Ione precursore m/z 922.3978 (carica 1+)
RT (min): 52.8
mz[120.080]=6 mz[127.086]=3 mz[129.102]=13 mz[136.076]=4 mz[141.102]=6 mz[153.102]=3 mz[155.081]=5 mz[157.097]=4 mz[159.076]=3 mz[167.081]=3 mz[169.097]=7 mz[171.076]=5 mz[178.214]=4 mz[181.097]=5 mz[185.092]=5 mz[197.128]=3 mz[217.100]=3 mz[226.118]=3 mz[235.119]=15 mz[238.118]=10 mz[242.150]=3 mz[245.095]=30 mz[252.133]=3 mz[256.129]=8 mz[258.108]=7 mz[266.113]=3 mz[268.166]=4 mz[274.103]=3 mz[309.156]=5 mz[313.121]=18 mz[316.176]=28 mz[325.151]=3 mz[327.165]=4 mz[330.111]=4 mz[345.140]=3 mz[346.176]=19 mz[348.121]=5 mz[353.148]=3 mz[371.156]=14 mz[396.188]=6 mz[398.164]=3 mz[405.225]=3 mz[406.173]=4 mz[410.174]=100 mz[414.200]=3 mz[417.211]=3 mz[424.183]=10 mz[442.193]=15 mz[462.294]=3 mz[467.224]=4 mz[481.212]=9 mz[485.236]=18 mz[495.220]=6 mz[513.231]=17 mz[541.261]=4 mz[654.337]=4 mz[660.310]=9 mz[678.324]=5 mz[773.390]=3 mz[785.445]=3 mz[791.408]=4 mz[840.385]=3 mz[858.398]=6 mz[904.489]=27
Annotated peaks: y2 +M(ox)F (313.12), y3 +P (410.17), y4 +A (481.21), b2 +AP (169.10), b3 +S (256.13), b4 +A (327.17), b5 +D (442.19), b6 +A (513.23), y3-CH4SO (346.18), y4-CH4SO (417.21), b4-H2O (309.16), b5-H2O (424.18), b6-H2O (495.22), a2 (141.10), a5 (414.20), a6 (485.24), precursor-CH4SO (858.40), internal ADA (258.11), internal SAD (274.10), internal SADA (345.14), internal PSAD (371.16), imm F (120.08)
Best candidate: APSADAPM(ox)F
Probability correct: 0.99
PTMs: oxidation on M8
Chemical formula: C40H59N9O14S
Monoisotopic mass: 921.3902 Da
Intensity explained: 52%
Cleavages seen: 6 of 8
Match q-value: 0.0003
Species: Homo sapiens
Observed mass: 921.391 Da
Order taken from the database: A1-P2, M8-F9

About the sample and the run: Source organism: Homo sapiens. Was there a digestion step? No, the peptides were measured without protease treatment. Instrument: Orbitrap Fusion Lumos, HCD.